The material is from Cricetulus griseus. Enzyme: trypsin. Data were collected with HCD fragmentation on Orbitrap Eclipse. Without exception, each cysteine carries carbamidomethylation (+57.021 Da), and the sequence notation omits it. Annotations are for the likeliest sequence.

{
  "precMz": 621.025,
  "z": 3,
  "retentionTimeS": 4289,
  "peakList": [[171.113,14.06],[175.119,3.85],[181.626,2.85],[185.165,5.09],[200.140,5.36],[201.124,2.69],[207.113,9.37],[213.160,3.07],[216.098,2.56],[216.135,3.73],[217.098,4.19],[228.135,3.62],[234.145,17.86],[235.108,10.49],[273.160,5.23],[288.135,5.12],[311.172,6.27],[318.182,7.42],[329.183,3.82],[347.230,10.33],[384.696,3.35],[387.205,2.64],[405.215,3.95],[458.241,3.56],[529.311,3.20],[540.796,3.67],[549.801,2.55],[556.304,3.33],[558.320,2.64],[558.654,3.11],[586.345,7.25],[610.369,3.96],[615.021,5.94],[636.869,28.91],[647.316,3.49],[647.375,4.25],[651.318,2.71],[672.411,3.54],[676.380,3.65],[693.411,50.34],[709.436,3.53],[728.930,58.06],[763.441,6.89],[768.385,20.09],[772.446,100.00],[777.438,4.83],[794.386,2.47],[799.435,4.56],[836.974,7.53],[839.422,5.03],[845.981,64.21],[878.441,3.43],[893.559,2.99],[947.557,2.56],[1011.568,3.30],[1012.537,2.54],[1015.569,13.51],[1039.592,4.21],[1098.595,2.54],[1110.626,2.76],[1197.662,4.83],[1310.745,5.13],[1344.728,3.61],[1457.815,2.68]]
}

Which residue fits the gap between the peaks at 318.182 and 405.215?
A gap of 87.033 fits serine (S), residue mass 87.032.

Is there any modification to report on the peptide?
The answer is no.

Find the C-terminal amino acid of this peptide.
Lysine (K).

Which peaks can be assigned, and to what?
234.145 y2 +SK, 347.230 y3 +I, 647.375 y6 +NSV, 586.345 y11++, 636.869 y12++ +T, 693.411 y13++ +I, 728.930 y14++ +A, 772.446 y15++ +S, 845.981 y16++ +F, 171.113 b2 +GL, 318.182 b3 +F, 405.215 b4 +S, 558.320 b11++, 216.135 y2-H2O, 763.441 y15-H2O++, 836.974 y16-H2O++, 387.205 b4-H2O, 458.241 b5-H2O, 1098.595 b11-NH3, 549.801 b11-NH3++, 1197.662 b12-NH3, 615.021 precursor-H2O+++, 185.165 internal VI-CO, 201.124 internal IS, 207.113 internal FS-CO, 213.160 internal VI, 217.098 internal FS-H2O, 235.108 internal FS

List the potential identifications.
GLFSAITRPTAVNSVISK [99%]

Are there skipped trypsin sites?
There are none.